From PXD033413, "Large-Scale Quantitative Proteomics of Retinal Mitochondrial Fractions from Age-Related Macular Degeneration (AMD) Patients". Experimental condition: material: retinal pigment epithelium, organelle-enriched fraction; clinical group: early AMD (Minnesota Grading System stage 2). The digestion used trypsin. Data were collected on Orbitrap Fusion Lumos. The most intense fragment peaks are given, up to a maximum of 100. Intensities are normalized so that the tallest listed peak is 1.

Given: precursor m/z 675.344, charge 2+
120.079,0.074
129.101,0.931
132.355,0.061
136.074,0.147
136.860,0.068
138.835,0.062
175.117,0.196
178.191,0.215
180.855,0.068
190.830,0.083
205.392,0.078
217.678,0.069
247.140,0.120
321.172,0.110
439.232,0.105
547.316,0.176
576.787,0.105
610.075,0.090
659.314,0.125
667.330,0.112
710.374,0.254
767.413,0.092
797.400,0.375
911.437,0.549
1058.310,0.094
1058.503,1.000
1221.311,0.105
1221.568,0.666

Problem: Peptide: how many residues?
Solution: 11 amino acid residues.

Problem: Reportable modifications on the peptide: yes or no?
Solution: No, none to report.

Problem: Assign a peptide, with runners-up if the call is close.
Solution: KYFNSYTLTGR [99%]

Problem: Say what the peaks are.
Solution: 120.079 imm F | 136.074 imm Y | 175.117 y1 | 439.232 b3 | 547.316 y5 | 710.374 y6 | 797.400 y7 | 911.437 y8 | 1058.503 y9 | 1221.568 y10

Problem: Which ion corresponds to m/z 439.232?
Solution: Assignment for m/z 439.232: b3, i.e. the first 3 residues (KYF), charge 1+.

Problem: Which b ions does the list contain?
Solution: b3.

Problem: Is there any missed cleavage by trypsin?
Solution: Number missed: 1, directly after K1.

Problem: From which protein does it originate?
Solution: ATP synthase F(0) complex subunit k, mitochondrial (ATP5MK, Q96IX5), residues 17 to 27.